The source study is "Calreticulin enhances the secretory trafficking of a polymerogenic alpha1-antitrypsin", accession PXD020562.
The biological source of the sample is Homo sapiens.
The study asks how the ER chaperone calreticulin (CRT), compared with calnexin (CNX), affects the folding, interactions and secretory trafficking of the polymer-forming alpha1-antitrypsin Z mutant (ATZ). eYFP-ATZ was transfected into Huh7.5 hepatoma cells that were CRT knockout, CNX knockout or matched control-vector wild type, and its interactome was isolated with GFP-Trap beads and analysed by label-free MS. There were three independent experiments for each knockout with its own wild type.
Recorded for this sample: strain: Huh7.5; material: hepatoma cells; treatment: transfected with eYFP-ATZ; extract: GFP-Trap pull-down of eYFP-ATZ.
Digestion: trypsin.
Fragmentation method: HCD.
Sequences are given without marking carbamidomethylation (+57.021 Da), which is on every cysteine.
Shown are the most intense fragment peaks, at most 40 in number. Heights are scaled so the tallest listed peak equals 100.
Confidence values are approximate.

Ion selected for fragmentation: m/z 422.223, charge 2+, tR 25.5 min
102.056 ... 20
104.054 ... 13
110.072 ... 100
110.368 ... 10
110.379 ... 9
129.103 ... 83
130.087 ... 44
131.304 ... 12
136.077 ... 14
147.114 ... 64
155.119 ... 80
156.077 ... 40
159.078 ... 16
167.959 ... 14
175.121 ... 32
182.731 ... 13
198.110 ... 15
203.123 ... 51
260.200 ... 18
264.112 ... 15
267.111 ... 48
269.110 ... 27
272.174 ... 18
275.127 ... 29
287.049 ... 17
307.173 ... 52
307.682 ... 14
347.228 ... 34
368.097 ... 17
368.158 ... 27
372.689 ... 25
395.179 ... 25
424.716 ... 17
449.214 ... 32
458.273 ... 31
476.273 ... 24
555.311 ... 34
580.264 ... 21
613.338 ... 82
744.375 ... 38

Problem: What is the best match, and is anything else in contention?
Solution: VMHETVK (confident, 98%)

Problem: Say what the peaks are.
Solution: 102.056 (imm(E)), 104.054 (imm(M)), 110.072 (imm(H)), 129.103 (y1-18), 130.087 (y1-17), 147.114 (y1), 203.123 (a2), 267.111 (internal HE), 269.110 (internal MH), 307.173 (y5^2), 347.228 (y3), 368.158 (internal HET), 372.689 (y6^2), 476.273 (y4), 580.264 (b5-18), 613.338 (y5), 744.375 (y6)

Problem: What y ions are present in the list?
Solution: y1, y3, y4, y5 and y6.

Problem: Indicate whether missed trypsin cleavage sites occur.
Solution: None present.

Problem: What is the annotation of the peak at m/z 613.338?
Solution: It is y5 at m/z 613.338: the last 5 residues (HETVK), charge 1+.